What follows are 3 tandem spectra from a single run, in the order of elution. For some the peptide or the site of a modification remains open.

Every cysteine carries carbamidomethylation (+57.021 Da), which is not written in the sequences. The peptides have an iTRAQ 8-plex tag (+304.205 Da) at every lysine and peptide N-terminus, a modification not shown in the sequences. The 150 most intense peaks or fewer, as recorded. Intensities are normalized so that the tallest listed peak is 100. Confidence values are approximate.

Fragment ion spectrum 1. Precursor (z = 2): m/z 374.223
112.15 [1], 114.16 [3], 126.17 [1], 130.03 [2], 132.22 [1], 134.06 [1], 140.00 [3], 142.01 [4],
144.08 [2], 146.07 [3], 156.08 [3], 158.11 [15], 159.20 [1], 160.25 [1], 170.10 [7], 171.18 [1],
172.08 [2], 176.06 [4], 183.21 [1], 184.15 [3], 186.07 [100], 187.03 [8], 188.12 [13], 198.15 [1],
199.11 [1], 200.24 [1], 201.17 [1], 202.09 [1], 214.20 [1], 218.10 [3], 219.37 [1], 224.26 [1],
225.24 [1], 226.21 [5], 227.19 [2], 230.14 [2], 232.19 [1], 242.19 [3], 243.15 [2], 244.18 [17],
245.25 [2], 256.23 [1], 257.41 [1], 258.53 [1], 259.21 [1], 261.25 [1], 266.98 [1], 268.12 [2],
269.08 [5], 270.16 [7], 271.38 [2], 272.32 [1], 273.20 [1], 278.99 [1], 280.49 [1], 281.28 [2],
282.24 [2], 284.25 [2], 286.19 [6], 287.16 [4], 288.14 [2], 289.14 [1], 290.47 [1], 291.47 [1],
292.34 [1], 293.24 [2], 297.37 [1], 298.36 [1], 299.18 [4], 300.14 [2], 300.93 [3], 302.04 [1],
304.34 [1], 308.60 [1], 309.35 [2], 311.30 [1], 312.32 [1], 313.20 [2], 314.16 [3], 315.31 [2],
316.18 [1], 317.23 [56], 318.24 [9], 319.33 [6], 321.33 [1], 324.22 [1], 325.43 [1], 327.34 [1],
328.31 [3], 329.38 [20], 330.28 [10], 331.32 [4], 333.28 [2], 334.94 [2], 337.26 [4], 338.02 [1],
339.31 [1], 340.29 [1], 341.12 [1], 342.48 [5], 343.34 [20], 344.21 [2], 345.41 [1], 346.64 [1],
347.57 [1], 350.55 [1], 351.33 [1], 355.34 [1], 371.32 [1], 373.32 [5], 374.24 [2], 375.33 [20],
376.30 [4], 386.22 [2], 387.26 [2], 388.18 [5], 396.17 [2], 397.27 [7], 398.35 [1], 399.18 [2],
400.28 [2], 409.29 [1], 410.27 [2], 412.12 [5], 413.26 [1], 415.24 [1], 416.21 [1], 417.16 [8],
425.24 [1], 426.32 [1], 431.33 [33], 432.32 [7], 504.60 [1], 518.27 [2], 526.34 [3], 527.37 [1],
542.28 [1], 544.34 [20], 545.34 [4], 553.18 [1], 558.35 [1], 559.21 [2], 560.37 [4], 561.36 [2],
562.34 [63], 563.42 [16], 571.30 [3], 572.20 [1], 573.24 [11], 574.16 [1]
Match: unassigned

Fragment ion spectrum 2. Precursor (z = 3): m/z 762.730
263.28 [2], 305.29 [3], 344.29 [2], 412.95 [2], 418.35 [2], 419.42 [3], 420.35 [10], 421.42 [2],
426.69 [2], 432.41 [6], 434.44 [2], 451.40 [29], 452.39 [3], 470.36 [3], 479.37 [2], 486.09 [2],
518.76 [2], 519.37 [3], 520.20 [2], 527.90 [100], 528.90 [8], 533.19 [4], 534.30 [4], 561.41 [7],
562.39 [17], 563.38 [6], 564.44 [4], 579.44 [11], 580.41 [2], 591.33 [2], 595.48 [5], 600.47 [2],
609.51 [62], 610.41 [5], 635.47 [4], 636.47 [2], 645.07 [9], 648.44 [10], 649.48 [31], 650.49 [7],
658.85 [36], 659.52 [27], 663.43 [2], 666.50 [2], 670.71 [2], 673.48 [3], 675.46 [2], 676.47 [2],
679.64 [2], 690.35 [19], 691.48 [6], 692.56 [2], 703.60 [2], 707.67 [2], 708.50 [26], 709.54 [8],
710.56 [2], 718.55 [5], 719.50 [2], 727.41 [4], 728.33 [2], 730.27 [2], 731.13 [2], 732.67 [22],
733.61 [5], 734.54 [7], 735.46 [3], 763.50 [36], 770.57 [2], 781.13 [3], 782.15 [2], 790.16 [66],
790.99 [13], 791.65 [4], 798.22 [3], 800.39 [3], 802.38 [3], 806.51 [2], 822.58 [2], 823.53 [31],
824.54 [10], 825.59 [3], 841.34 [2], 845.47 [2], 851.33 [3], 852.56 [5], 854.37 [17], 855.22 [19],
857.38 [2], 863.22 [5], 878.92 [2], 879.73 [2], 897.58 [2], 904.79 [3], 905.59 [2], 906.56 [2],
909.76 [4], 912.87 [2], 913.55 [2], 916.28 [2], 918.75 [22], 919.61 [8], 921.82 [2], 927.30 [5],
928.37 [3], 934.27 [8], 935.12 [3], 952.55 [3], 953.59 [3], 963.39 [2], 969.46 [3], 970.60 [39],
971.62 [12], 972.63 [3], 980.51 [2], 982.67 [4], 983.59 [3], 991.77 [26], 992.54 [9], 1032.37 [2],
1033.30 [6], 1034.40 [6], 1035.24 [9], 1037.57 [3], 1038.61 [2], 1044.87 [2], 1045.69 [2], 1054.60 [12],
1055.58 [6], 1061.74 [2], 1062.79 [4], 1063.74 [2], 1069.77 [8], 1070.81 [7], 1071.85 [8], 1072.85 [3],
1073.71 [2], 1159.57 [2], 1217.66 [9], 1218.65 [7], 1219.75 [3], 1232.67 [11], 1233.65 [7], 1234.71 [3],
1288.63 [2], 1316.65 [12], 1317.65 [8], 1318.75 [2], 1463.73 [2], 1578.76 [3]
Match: no reliable match

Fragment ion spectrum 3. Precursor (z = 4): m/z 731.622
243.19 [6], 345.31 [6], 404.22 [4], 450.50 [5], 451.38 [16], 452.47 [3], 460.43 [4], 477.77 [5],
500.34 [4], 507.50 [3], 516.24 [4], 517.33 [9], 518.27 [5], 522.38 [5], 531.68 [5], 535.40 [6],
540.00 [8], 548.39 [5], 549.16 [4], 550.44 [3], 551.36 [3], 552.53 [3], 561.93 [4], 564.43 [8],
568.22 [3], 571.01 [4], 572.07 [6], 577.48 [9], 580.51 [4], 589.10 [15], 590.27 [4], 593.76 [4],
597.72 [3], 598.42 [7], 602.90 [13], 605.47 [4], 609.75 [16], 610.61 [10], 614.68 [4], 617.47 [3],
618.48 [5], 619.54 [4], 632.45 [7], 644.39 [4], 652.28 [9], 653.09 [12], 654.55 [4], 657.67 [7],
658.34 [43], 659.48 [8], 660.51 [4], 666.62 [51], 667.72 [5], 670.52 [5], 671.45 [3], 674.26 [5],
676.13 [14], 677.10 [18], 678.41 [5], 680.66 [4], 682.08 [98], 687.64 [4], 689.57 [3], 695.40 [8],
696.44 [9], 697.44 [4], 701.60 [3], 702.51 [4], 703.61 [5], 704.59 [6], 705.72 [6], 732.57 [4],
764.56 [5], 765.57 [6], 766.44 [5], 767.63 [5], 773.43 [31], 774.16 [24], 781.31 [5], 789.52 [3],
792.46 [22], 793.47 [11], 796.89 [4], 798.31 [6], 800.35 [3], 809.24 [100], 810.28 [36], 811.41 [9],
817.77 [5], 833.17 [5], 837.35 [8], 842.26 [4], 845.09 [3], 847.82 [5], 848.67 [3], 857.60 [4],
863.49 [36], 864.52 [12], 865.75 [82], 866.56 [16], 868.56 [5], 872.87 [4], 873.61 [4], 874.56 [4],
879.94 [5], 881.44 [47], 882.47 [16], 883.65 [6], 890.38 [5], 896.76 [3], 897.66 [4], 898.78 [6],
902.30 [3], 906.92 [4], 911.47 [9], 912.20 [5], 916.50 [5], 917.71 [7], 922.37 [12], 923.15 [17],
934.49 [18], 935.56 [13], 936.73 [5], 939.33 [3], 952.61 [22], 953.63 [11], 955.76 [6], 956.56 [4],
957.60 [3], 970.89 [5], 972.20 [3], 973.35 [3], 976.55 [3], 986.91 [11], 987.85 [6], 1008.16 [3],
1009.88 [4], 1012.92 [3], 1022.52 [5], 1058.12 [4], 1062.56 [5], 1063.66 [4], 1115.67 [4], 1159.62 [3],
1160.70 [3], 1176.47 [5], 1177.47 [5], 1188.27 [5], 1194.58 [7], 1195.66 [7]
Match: unknown

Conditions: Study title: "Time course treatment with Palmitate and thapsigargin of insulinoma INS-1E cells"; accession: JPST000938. The sample was sourced from Rattus rattus. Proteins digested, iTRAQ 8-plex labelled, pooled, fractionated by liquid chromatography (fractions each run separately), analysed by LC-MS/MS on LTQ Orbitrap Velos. Conditions of this sample: material: INS-1E insulinoma cells; strain: INS-1E. Proteolysis: trypsin. Tandem mass spectra were obtained on LTQ Orbitrap Velos by means of CID fragmentation. Low-resolution MS/MS; allow 0.5 m/z on fragment masses.